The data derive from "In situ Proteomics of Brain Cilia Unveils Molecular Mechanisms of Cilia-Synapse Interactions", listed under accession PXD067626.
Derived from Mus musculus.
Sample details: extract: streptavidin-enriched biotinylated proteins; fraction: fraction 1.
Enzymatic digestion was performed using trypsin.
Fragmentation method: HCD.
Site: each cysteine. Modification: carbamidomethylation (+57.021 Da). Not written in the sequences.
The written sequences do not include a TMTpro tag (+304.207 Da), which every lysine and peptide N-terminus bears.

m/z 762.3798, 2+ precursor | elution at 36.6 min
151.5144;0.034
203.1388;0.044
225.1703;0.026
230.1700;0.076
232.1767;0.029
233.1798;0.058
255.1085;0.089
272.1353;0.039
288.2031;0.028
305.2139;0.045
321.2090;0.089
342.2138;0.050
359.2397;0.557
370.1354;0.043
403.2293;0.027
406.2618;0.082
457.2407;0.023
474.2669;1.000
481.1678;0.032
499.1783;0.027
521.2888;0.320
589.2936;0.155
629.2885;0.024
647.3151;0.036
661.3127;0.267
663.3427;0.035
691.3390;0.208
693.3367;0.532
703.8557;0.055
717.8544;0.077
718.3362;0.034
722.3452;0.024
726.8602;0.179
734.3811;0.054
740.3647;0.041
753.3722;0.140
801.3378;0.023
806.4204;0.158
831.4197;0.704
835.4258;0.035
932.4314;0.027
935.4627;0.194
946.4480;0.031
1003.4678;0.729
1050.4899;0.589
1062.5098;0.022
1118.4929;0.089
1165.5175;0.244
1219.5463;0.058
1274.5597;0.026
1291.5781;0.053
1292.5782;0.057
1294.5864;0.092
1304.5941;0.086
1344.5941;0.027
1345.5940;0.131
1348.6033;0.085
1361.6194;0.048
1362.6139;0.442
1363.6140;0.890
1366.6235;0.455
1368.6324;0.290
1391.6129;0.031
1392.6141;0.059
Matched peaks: 203.1388 = y2 +LA | 359.2397 = y3 +R | 474.2669 = y4 +D | 589.2936 = y5 +D | 718.3362 = y6 +E | 831.4197 = y7 +I | 946.4480 = y8 +D | 1003.4678 = y9 +G | 1118.4929 = y10 +D | 406.2618 = b1 +T | 521.2888 = b2 +D | 693.3367 = b4 +GD | 806.4204 = b5 +I | 935.4627 = b6 +E | 1050.4899 = b7 +D | 1165.5175 = b8 +D | 661.3127 = b9(2+) +R | 717.8544 = b10(2+) +L | 342.2138 = y3-17 | 457.2407 = y4-17 | 1304.5941 = b9-17 | 753.3722 = parent-18(2+) | 272.1353 = DR internal | 305.2139 = intact tag
Best hit: TDGDIEDDRLA (firm)
Monoisotopic mass: 1522.7436 Da
Error: +1.0 ppm
Share of listed intensity explained: 60%
Protein's organism: Mus musculus
Neutral mass: 1522.745 Da